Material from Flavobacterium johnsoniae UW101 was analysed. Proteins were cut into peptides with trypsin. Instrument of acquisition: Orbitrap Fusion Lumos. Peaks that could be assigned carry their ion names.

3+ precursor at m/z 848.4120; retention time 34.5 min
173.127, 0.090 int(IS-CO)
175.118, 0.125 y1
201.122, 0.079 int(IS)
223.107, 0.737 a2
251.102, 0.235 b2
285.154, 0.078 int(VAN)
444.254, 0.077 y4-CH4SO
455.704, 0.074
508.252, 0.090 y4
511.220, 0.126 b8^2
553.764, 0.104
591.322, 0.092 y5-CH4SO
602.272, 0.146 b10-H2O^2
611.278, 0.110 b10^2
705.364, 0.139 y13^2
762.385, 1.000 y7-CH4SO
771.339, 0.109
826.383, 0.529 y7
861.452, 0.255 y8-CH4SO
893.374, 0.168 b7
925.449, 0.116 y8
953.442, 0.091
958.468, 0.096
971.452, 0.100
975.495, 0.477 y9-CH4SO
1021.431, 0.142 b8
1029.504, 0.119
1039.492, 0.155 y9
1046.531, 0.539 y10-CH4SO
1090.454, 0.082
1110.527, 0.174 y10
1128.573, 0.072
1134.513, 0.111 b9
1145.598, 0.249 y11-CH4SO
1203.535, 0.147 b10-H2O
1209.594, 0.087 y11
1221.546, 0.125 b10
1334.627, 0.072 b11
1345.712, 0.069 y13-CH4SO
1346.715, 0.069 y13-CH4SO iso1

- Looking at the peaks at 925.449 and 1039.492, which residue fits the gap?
  The gap comes to 114.043. The residue that fits is asparagine (N), residue mass 114.043.

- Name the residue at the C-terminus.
  R, arginine.

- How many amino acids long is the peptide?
  22 residues in total.

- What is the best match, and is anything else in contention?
  SYFKDHDQISIVANVGNFSM[Oxidation]VR
Posterior probability: 99%
Competing matches: nothing close

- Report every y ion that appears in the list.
  y1, y4, y7, y8, y9, y10, y11 and y13.